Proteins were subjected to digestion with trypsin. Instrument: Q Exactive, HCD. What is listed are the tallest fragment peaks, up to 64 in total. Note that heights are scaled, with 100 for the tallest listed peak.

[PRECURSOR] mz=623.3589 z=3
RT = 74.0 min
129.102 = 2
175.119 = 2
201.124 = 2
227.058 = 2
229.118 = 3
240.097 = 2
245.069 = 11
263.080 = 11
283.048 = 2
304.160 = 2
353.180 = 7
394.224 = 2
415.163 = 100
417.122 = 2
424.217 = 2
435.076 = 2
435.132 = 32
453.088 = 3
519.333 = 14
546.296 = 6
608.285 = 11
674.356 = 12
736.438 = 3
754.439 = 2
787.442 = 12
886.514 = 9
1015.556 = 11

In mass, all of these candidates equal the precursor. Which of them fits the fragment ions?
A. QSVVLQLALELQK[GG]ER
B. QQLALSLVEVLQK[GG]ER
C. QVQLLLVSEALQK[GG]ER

Select B (QQLALSLVEVLQK[GG]ER).

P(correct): 99%
Peak assignments: 175.119 -> y1 +R, 304.160 -> y2 +E, 546.296 -> y3 +K[GG], 674.356 -> y4 +Q, 787.442 -> y5 +L, 394.224 -> y5 2+, 886.514 -> y6 +V, 1015.556 -> y7 +E, 754.439 -> b7, 240.097 -> b2-NH3, 353.180 -> b3-NH3, 424.217 -> b4-NH3, 736.438 -> b7-H2O